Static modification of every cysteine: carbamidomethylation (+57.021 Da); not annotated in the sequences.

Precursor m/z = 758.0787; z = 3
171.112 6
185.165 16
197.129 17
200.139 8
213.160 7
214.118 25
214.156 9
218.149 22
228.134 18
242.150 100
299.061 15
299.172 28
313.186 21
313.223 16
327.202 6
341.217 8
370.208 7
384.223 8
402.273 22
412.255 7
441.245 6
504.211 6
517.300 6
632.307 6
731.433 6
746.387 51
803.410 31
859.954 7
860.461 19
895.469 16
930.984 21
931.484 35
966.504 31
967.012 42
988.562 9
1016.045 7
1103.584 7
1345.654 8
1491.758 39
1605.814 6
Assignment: GAIVAAALNPYQDKETLDALAK (99%)
Theoretical neutral mass: 2271.2111 Da
Explained intensity: 92%
Cleavages seen: 14 of 21
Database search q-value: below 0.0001
From protein: NAD(P) transhydrogenase subunit alpha part 1 (CCNA_03414, A0A0H3CC88)
Organism: Caulobacter vibrioides
Neutral mass: 2271.214 Da
Explained peaks:
242.150: b3
746.387: y13 2+
967.012: y18 2+ 13C
1491.758: y13
931.484: y17 2+ 13C
803.410: y14 2+
966.504: y18 2+
299.172: int. ALN
214.118: int. AAA
402.273: y4
218.149: y2
313.186: int. VAAA
930.984: y17 2+
860.461: y8
228.134: int. LN
895.469: y16 2+
313.223: y3-H2O
185.165: int. IV-CO
214.156: a3
988.562: y9
341.217: b4
200.139: y2-H2O
213.160: int. IV
412.255: b5
1016.045: y19 2+
370.208: int. AALN
1103.584: y10
859.954: y15 2+
1605.814: y14
171.112: int. VA
632.307: int. PYQDK
517.300: y5
504.211: int. PYQD
731.433: y7
327.202: int. AAAL

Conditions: The sample comes from Caulobacter vibrioides. The protein sample was treated with trypsin for digestion. MS2 spectra: HCD, acquired on Q Exactive Plus.